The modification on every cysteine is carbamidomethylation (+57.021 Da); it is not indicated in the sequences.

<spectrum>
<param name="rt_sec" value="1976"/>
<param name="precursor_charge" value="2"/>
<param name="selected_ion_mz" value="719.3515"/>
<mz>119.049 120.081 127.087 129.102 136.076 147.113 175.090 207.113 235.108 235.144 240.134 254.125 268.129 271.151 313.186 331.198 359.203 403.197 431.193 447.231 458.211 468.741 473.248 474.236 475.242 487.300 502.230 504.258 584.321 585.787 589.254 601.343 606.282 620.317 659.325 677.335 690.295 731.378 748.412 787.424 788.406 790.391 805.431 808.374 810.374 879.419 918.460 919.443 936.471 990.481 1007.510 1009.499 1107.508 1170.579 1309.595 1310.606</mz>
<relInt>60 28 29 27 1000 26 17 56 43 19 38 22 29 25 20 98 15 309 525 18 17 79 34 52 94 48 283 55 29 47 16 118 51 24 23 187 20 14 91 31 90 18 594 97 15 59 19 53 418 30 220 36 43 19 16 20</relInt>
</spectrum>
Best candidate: (pyro)-QGVYAMGFNRPSK
Estimated probability: 99%
Modified residues: cyclisation to pyroglutamate on the N-terminus; Monoisotopic mass: 1436.6871 Da; Precursor error: +1.0 ppm; Share of listed intensity explained: 85%; Neutral mass: 1436.688 Da
Identified fragments:
- 136.076: immonium Y
- 805.431: y7
- 431.193: b4
- 936.471: y8
- 403.197: a4
- 502.230: b5
- 1007.510: y9
- 601.343: y5
- 331.198: y3
- 475.242: internal GFNR
- 748.412: y6
- 788.406: y7-NH3
- 468.741: y8(2+)
- 207.113: internal YA-CO
- 504.258: y9(2+)
- 919.443: y8-NH3
- 474.236: a5
- 487.300: y4
- 585.787: y10(2+)
- 1107.508: b10
- 235.108: internal YA
- 240.134: a3
- 787.424: y7-H2O
- 990.481: y9-NH3
- 584.321: y5-NH3
- 268.129: b3
- 120.081: immonium F
- 129.102: y1-H2O
- 147.113: y1
- 271.151: internal NR
- 690.295: b7
- 313.186: y3-H2O
- 918.460: y8-H2O
- 1170.579: y10
- 731.378: y6-NH3

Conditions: Source species: Homo sapiens. Acquired with HCD fragmentation.